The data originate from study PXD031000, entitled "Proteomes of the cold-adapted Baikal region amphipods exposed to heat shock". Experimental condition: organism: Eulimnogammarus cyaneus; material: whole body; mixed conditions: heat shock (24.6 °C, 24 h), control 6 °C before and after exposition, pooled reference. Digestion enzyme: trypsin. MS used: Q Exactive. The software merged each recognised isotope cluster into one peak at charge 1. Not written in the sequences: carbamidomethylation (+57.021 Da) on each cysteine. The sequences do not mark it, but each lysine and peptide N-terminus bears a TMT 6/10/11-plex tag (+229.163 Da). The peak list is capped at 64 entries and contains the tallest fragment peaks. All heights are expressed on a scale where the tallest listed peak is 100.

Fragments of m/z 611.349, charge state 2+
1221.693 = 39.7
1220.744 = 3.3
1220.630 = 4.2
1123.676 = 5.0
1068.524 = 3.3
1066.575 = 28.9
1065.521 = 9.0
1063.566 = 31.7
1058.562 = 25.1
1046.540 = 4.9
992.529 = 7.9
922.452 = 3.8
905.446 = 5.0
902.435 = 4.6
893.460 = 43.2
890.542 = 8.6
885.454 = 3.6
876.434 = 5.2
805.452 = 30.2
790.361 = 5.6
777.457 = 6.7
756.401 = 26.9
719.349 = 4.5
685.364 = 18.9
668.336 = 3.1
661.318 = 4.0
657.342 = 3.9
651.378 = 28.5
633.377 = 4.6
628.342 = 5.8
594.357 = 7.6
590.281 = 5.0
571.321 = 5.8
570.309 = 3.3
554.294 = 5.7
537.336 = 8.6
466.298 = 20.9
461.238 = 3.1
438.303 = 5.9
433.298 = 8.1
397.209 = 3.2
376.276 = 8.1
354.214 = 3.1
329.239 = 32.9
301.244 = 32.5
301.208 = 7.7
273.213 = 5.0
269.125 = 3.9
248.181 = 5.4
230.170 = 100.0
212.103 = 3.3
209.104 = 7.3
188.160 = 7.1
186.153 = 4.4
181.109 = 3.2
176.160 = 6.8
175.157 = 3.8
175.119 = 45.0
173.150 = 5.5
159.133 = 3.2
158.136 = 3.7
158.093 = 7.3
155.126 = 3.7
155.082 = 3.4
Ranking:
#1 VHAGGPGLER [high, 99%]
Chemical formula: C50[13C]4H89N16[15N]O15; Calculated mass: 1220.6829 Da; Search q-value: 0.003; Measured neutral mass: 1220.683 Da; Order taken from the database: P6-G7, L8-E9
Peak identities: y(1) (175.12) | y(5) (571.32) | y(6) (628.34) | y(7) (685.36) | y(8) (756.40) | y(9) (893.46) | b(1) (329.24) | b(2) (466.30) | b(3) (537.34) | b(4) (594.36) | b(5) (651.38) | b(7) (805.45) | y(1)-17 (158.09) | y(5)-17 (554.29) | y(7)-17 (668.34) | y(9)-17 (876.43) | a(1) (301.24) | a(2) (438.30) | a(7) (777.46) | parent (1221.69) | int GP (155.08) | int HA-28 (181.11) | int HA (209.10) | int GGP (212.10) | int GGPG (269.13) | int PGLE (397.21) | whole tag (230.17)